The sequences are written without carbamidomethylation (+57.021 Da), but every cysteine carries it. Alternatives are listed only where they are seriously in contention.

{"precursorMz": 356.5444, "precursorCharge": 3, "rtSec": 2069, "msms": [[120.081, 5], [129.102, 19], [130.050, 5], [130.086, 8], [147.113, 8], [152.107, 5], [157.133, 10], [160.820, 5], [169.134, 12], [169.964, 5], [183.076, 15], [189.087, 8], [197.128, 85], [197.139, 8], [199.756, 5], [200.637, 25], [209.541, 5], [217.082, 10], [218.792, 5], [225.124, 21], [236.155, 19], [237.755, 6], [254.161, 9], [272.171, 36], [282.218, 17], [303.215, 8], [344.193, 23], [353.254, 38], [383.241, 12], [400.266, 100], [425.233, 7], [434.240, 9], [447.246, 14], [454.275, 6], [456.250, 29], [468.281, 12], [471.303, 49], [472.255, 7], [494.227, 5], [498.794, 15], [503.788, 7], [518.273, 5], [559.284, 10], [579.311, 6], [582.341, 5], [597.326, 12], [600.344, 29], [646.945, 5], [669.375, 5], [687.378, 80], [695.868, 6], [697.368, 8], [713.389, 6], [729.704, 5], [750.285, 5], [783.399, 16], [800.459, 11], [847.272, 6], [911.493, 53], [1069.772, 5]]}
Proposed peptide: AIT(-h2o)ISEAPRK
Probability correct: 85%
Competing matches: none
PTMs: dehydration on T3
Calculated monoisotopic mass: 1066.6135 Da
Bond coverage: 8 of 9
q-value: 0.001
Observed mass: 1066.611 Da
Residues the ladder does not order: I2-T3
Fragment assignments: 129.102 (y_1-H2O), 130.086 (y_1-NH3), 147.113 (y_1), 157.133 (a_2), 169.134 (int IT(-h2o)-CO), 189.087 (int SE-CO), 197.128 (int IT(-h2o)), 200.637 (y_3++), 217.082 (int SE), 236.155 (y_4++), 254.161 (int PR), 303.215 (y_2), 344.193 (y_6++), 383.241 (y_3-NH3), 400.266 (y_3), 454.275 (y_4-NH3), 468.281 (b_5), 471.303 (y_4), 498.794 (y_9++), 579.311 (b_6-H2O), 582.341 (y_5-H2O), 597.326 (b_6), 600.344 (y_5), 687.378 (y_6), 800.459 (y_7)

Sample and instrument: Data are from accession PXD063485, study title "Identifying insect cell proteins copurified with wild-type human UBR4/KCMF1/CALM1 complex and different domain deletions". This one is from Trichoplusia ni. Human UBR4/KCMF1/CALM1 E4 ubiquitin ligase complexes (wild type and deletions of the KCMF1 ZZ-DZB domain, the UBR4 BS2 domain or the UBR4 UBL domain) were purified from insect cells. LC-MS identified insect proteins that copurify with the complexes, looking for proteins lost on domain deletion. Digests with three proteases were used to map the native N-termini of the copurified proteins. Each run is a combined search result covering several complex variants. Sample details: strain: High Five cells; material: purified recombinant human UBR4/KCMF1/CALM1 complex with copurified insect proteins; extract: HisTrap affinity and size-exclusion purification. Cleavage enzyme: trypsin. MS instrument: Orbitrap Exploris 480 | fragmentation: HCD.